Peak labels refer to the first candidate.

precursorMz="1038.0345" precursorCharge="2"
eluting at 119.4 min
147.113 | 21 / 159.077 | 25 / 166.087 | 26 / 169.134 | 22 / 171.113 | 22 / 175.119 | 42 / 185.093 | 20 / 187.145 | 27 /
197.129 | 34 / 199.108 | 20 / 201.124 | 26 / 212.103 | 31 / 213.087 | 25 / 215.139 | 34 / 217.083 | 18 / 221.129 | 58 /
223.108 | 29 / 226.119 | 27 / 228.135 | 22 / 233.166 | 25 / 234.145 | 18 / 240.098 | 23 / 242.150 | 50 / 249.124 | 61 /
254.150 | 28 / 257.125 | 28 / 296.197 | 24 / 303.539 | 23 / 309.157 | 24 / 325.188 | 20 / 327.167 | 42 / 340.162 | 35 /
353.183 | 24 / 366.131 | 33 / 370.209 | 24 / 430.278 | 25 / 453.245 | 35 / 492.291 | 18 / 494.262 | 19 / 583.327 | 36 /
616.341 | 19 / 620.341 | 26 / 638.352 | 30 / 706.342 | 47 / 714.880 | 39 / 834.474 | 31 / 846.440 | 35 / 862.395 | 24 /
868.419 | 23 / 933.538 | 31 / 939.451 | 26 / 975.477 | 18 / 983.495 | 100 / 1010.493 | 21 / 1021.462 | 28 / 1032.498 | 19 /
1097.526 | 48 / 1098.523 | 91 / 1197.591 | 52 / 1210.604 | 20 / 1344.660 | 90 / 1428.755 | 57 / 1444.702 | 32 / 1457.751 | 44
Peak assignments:
* 175.119 = y1
* 430.278 = y4
* 616.341 = y6
* 983.495 = y9
* 1098.523 = y10
* 1197.591 = y11
* 1344.660 = y12
* 1457.751 = y13
* 249.124 = b2
* 221.129 = a2
* 370.209 = int IQQ
Proposed peptide: TFIQQLFVDGYFGEAALR
Assignment confidence: secure
Elemental formula: C98H143N23O27 | Theoretical neutral mass: 2074.0524 Da | Matched intensity: 29% | Backbone bonds with an ion: 9 of 17 | Measured neutral mass: 2074.054 Da

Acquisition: Species of origin: Staphylococcus aureus. Conditions of this sample: strain: SA191REV (sequence type 239); material: cells; medium: LB. The sample was digested using trypsin. Mass spectrometer used: Q Exactive HF.